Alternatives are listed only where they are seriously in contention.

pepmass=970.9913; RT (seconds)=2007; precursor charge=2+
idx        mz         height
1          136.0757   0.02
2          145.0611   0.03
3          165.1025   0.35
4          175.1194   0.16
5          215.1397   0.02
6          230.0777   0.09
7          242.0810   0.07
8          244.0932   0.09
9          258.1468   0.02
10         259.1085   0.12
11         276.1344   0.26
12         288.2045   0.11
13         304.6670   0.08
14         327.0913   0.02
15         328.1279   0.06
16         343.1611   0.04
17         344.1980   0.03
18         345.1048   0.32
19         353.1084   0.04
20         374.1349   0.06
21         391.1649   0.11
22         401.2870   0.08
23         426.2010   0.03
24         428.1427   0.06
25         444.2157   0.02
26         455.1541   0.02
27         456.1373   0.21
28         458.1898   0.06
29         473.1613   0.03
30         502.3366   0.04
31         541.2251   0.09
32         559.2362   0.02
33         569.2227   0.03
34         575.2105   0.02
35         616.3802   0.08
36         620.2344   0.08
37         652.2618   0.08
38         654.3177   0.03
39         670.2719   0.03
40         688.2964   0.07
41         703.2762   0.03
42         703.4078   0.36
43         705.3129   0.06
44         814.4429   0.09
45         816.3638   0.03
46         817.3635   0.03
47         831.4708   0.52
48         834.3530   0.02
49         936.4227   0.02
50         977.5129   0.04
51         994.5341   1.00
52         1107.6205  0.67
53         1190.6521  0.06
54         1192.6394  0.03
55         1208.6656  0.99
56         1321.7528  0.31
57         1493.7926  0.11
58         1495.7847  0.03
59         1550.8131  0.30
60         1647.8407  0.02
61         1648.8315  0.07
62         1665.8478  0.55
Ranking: {"FQDGD[+57.0215]LTLYQSNTILR": 0.90}
Modifications: carbamidomethylation on D5
Formula: C85H133N23O29
Error: +2.1 ppm
Backbone bonds with an ion: 14 of 15
Organism: Homo sapiens
Precursor neutral mass: 1939.968 Da
Labelled peaks: Y immonium = 136.0757 | y1 = 175.1194 | LT internal = 215.1397 | GD[+57.0215] internal = 230.0777 | QD internal = 244.0932 | b2-NH3 = 259.1085 | b2 = 276.1344 | y2 = 288.2045 | GD[+57.0215]L internal = 343.1611 | DGD[+57.0215] internal = 345.1048 | b3-NH3 = 374.1349 | b3 = 391.1649 | y3 = 401.2870 | DGD[+57.0215]L internal = 458.1898 | QDGD[+57.0215] internal = 473.1613 | y4 = 502.3366 | y5 = 616.3802 | b5 = 620.2344 | y6 = 703.4078 | y7-NH3 = 814.4429 | b7-H2O = 816.3638 | y7 = 831.4708 | y8-NH3 = 977.5129 | y8 = 994.5341 | y9 = 1107.6205 | y10-H2O = 1190.6521 | y10 = 1208.6656 | y11 = 1321.7528 | y12 = 1493.7926 | y13 = 1550.8131 | y14-H2O = 1647.8407 | y14-NH3 = 1648.8315 | y14 = 1665.8478

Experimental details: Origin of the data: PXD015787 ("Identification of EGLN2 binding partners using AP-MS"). Taxon: Homo sapiens. Recorded for this sample: material: cell lysate GST pull-down; extract: GST affinity purification, tryptic peptides. Proteolysis was carried out with trypsin. The peptide ions were fragmented by HCD; the mass spectrometer was Q Exactive.